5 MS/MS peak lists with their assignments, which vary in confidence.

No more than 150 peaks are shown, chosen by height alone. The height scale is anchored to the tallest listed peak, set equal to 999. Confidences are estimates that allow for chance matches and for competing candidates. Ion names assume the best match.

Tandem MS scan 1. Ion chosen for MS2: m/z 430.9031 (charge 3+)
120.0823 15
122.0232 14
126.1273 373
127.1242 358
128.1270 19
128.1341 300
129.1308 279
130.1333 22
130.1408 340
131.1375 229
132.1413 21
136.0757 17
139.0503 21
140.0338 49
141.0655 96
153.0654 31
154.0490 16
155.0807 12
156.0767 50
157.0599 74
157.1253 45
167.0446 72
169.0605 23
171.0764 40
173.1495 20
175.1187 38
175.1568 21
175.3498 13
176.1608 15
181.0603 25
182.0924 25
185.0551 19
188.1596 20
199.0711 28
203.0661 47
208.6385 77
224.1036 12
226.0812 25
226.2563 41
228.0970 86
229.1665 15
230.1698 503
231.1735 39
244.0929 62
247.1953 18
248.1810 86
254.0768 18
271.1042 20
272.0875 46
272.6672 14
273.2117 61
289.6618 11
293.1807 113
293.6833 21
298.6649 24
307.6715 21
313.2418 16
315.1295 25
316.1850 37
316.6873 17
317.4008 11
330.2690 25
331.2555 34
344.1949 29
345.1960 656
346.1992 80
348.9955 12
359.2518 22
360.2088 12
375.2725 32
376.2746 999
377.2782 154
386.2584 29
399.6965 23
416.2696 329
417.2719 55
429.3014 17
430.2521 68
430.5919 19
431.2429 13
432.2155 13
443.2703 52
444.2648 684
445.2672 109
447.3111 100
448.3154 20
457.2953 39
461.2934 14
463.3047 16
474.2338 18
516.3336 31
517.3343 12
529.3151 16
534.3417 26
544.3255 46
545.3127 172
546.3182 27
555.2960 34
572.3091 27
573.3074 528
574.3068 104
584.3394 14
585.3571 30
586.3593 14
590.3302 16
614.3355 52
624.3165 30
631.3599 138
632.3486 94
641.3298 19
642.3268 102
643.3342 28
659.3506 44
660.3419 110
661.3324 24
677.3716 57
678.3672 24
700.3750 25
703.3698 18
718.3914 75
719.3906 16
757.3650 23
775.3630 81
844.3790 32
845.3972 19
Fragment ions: y1 (376.27); y2 (447.31); y3 (516.33); y4 (631.36); y4^2 (316.19); y5 (718.39); b1 (345.20); b2 (444.26); b3 (573.31); b4 (660.34); b5 (775.36); b6 (844.38); y1-NH3 (359.25); y2-H2O (429.30); y4-NH3 (614.34); y4-NH3^2 (307.67); y5-H2O (700.38); b3-H2O (555.30); b4-H2O (642.33); a2 (416.27); a3 (545.31); internal-S[Dehydrated]A (141.07); internal-DS[Dehydrated]-CO (157.06); internal-DS[Dehydrated]-H2O (167.04); internal-DS[Dehydrated] (185.06); internal-SD (203.07); internal-SDS[Dehydrated]-H2O (254.08); internal-SDS[Dehydrated] (272.09); intact tag (230.17); tag reporter (126.13); tag reporter (127.12); tag reporter (128.13); tag reporter (128.13); tag reporter (129.13); tag reporter (130.13); tag reporter (130.14); tag reporter (131.14); tag reporter 13C (132.14); intact tag 13C (231.17); y4^2 13C (316.69); b1 13C (346.20); y1 13C (377.28); a2 13C (417.27); b2 13C (445.27); y2 13C (448.32); y3 13C (517.33); a3 13C (546.32); b3 13C (574.31); b4-H2O 13C (643.33); y5 13C (719.39)
Proposed peptide: [TMT6plex]-DVESDS[Dehydrated]AK[TMT6plex] (65%); or [TMT6plex]-DVESD[Dehydrated]SAK[TMT6plex] (20%); or [TMT6plex]-DVES[Dehydrated]DSAK[TMT6plex] (5%)

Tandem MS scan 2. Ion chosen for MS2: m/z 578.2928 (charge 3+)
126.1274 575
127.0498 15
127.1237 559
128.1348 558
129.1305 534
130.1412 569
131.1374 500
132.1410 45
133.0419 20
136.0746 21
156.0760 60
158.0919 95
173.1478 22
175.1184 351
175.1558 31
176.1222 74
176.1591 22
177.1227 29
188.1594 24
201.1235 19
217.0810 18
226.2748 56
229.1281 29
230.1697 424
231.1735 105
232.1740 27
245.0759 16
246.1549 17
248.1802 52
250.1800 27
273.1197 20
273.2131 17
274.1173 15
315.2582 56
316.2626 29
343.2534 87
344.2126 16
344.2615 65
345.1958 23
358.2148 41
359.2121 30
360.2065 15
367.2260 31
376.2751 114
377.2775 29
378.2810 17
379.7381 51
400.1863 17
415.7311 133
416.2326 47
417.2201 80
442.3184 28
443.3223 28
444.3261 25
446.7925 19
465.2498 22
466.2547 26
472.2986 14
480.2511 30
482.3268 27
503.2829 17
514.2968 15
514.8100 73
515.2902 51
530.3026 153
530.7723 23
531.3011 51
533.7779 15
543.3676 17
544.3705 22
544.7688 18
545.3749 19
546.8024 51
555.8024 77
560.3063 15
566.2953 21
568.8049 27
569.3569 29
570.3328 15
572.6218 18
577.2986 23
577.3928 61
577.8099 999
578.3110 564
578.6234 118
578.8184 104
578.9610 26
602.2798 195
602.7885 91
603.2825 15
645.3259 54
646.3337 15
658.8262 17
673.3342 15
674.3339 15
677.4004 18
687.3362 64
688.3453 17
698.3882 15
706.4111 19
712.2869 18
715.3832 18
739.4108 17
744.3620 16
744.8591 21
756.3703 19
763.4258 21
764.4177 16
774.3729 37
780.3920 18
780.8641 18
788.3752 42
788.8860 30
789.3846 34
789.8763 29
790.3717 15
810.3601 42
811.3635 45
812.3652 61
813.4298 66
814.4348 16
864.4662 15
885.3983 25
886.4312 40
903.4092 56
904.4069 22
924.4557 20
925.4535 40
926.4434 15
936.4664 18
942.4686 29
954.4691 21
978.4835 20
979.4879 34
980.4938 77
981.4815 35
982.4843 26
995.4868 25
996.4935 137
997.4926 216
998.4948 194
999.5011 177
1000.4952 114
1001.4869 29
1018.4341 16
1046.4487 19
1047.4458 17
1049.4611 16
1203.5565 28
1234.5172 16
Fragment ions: y1 (175.12); y2 (246.15); y4 (417.22); y5 (530.30); y6 (645.33); y7 (774.37); y8 (903.41); y9 (1018.43); y11 (1234.52); b1 (343.25); b2^2 (250.18); b4^2 (358.21); b5^2 (415.73); b6^2 (480.25); b7^2 (544.77); b8 (1203.56); b8^2 (602.28); b9^2 (658.83); b10^2 (687.34); b11^2 (744.36); y1-NH3 (158.09); y2-NH3 (229.13); y4-NH3 (400.19); y7-H2O (756.37); y8-H2O (885.40); b2-NH3 (482.33); b3-NH3 (569.36); b4-NH3 (698.39); b5-NH3 (813.43); b6-NH3 (942.47); a1 (315.26); parent-NH3^3 (572.62); intact tag (230.17); tag reporter (126.13); tag reporter (127.12); tag reporter (128.13); tag reporter (129.13); tag reporter (130.14); tag reporter (131.14); tag reporter 13C (132.14); y1 13C (176.12); intact tag 13C (231.17); intact tag 13C2 (232.17); b5^2 13C (416.23); y5 13C (531.30); y6 13C (646.33); b11^2 13C (744.86); b5-NH3 13C (814.43); y8 13C (904.41)
Proposed peptide: [TMT6plex]-IRSEDEEDLGNAR (99%)
Monoisotopic mass: 1731.8590 Da

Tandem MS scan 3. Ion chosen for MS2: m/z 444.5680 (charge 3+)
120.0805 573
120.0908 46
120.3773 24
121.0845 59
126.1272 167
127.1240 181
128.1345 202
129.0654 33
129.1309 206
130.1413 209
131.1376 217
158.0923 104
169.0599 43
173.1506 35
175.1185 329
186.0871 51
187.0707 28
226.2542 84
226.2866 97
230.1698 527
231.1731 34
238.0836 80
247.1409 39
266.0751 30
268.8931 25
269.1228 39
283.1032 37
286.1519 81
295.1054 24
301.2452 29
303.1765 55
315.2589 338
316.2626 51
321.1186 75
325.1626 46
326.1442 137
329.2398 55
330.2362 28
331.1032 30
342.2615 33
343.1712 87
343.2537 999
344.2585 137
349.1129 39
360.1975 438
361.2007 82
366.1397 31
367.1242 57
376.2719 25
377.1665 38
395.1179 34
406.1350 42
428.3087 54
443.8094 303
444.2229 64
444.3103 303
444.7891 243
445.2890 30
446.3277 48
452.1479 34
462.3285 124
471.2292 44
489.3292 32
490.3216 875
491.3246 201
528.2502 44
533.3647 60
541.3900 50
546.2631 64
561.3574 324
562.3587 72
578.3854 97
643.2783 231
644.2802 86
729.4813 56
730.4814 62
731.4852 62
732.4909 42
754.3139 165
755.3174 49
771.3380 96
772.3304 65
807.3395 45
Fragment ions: y1 (175.12); y2 (303.18); y3 (360.20); y5 (546.26); y6 (643.28); y7 (771.34); b1 (343.25); b2 (490.32); b3 (561.36); y1-NH3 (158.09); y2-NH3 (286.15); y3-NH3 (343.17); y4-H2O (471.23); y5-H2O (528.25); y7-NH3 (754.31); y7-H2O^2 (377.17); a1 (315.26); a2 (462.33); a3 (533.36); internal-GE-H2O (169.06); internal-GQ (186.09); internal-GE (187.07); internal-QD[Dehydrated]G (283.10); immonium F (120.08); intact tag (230.17); tag reporter (126.13); tag reporter (127.12); tag reporter (128.13); tag reporter (129.13); tag reporter (130.14); tag reporter (131.14); immonium F 13C (121.08); intact tag 13C (231.17); a1 13C (316.26); b1 13C (344.26); y3 13C (361.20); b2 13C (491.32); b3 13C (562.36); y6 13C (644.28); y7-NH3 13C (755.32)
Proposed peptide: [TMT6plex]-IFAQD[Dehydrated]GEGQR (60%); or [TMT6plex]-IFAQDGE[Dehydrated]GQR (30%)

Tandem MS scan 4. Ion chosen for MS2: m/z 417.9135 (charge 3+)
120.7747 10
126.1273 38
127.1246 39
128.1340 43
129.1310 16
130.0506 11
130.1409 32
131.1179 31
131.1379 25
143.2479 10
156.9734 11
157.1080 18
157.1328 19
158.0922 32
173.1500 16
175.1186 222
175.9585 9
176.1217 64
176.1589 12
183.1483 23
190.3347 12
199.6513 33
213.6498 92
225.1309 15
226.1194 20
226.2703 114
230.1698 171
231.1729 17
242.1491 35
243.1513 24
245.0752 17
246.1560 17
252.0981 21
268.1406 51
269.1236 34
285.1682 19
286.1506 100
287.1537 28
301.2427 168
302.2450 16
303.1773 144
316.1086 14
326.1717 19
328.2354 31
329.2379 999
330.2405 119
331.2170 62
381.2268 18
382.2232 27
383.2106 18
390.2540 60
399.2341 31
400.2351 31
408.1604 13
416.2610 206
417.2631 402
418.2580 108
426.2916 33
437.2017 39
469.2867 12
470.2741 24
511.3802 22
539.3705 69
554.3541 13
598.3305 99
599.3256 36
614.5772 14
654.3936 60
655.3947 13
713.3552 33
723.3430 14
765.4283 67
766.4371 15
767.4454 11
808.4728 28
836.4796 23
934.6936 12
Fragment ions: y1 (175.12); y2 (303.18); y3 (416.26); y5 (598.33); y6 (713.36); b1 (329.24); b2 (426.29); b3 (539.37); b4 (654.39); b5 (765.43); b6 (836.48); y1-H2O (157.11); y1-NH3 (158.09); y2-H2O (285.17); y2-NH3 (286.15); y3-NH3 (399.23); y4-H2O (469.29); y4-NH3 (470.27); a1 (301.24); a3 (511.38); a6 (808.47); internal-LQ (242.15); internal-PLD (326.17); internal-PLDE[Dehydrated] (437.20); intact tag (230.17); tag reporter (126.13); tag reporter (127.12); tag reporter (128.13); tag reporter (129.13); tag reporter (130.14); tag reporter (131.14); y1 13C (176.12); intact tag 13C (231.17); y2-NH3 13C (287.15); a1 13C (302.25); b1 13C (330.24); b4 13C (655.39); b5 13C (766.44); b5 13C2 (767.45)
Proposed peptide: [TMT6plex]-VPLDE[Dehydrated]ALQR (85%)
Monoisotopic mass: 1250.7186 Da

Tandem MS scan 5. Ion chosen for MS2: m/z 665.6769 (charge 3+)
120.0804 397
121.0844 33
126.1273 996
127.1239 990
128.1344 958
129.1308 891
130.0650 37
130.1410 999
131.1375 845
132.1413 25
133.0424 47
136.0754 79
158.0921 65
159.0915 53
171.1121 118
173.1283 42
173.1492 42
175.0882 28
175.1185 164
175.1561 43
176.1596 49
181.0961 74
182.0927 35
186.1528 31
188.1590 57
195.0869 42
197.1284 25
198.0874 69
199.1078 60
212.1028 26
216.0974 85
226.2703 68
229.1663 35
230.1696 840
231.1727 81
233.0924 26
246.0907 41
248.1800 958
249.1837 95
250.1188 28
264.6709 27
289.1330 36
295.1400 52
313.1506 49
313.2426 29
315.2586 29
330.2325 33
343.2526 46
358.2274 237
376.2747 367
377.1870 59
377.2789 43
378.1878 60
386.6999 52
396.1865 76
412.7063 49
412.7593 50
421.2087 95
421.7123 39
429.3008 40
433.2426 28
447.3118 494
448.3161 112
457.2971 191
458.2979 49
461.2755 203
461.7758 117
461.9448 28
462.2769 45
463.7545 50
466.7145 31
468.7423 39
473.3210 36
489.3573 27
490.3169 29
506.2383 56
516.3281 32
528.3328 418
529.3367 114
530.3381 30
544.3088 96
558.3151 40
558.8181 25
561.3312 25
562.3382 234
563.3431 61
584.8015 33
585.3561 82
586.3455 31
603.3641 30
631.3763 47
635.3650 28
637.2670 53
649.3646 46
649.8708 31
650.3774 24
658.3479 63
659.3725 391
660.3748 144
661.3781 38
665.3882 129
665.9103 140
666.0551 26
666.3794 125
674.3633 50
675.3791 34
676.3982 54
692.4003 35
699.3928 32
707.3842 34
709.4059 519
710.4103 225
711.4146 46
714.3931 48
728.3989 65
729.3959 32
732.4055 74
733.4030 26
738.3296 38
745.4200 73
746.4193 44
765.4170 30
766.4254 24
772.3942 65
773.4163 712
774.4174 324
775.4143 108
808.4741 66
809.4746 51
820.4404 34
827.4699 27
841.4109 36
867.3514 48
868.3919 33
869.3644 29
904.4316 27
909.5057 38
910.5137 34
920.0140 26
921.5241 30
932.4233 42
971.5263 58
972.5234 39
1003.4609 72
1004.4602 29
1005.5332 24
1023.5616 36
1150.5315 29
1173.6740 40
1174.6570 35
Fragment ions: y1 (376.27); y2 (447.31); y3 (516.33); y4 (603.36); y5 (732.41); b1 (358.23); b2 (544.31); b3 (658.35); b4 (772.39); b5 (932.42); b6 (1003.46); b7 (1150.53); y2-H2O (429.30); y4-H2O (585.36); y4-NH3 (586.35); y5-H2O (714.39); y6-H2O (827.47); a1 (330.23); a5 (904.43); immonium F (120.08); immonium C(cam) (133.04); immonium W (159.09); intact tag (230.17); tag reporter (126.13); tag reporter (127.12); tag reporter (128.13); tag reporter (129.13); tag reporter (130.14); tag reporter (131.14); immonium F 13C (121.08); tag reporter 13C (132.14); intact tag 13C (231.17); y1 13C (377.28); y2 13C (448.32); y5 13C (733.40); b6 13C (1004.46)
Proposed peptide: [TMT6plex]-QWNNC[Carbamidomethyl]AFLESS[Dehydrated]AK[TMT6plex] (60%); or [TMT6plex]-QWNNC[Carbamidomethyl]AFLES[Dehydrated]SAK[TMT6plex] (30%)

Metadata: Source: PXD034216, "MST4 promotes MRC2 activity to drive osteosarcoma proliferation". The origin of the sample is Homo sapiens. Sample details: strain: SaOS-2; material: osteosarcoma cells; tmt mix: MST4 overexpression and empty vector control, three replicates each. The proteins had been digested by trypsin. Recorded with HCD fragmentation (instrument: Orbitrap Fusion).